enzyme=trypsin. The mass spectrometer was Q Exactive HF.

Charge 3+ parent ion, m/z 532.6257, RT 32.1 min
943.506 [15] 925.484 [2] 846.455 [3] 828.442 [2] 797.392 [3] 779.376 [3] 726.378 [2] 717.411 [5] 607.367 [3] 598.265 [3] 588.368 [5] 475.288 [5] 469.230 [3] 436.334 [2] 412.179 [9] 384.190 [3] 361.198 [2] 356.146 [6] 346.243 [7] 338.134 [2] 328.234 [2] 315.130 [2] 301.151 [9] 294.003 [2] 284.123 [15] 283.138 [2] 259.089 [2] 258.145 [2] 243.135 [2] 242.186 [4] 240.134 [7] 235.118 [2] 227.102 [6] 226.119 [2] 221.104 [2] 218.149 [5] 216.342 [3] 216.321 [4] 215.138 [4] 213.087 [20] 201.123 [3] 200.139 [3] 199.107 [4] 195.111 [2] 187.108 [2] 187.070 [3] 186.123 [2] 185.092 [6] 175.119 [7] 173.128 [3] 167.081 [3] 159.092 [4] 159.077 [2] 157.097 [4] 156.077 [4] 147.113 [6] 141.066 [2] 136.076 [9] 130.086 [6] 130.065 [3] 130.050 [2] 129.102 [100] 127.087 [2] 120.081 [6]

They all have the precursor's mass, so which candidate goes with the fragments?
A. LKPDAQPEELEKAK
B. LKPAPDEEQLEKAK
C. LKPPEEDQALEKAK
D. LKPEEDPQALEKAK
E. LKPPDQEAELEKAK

Answer A: LKPDAQPEELEKAK. b and y ions that find a matching peak: 9 for A, 6 for B, 7 for C, 7 for D and 7 for E.

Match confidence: high
Assigned peaks: 147.113: y1 | 218.149: y2 | 346.243: y3 | 475.288: y4 | 588.368: y5 | 717.411: y6 | 846.455: y7 | 943.506: y8 | 242.186: b2 | 129.102: y1-18 | 130.086: y1-17 | 200.139: y2-18 | 201.123: y2-17 | 328.234: y3-18 | 828.442: y7-18